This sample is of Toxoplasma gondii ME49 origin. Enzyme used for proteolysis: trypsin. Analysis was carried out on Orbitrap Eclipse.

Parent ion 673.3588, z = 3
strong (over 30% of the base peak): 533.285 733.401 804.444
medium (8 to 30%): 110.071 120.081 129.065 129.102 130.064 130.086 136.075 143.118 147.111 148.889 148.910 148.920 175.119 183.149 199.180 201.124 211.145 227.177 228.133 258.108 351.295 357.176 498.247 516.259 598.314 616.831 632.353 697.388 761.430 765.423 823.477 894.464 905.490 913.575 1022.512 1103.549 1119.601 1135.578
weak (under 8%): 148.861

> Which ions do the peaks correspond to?
533.29 -> y4, 733.40 -> y6, 804.44 -> y7, 120.08 -> imm(F), 258.11 -> b3, 129.07 -> b2, 175.12 -> y1, 632.35 -> y5, 598.31 -> b6, 1103.55 -> y10-H2O, 357.18 -> b4, 905.49 -> y8, 697.39 -> b7, 516.26 -> y4-NH3, 228.13 -> internal-VQ, 201.12 -> internal-SL

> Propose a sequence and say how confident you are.
GAEVQIVSLDTTATVPNFR
Conf.: confident, 99%

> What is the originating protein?
Cysteine repeat modular protein A (TGRH88_069420, A0A7J6K144), residues 1381 to 1399.

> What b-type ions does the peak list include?
b2, b3, b4, b6 and b7.

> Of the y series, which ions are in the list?
y1, y4, y5, y6, y7 and y8.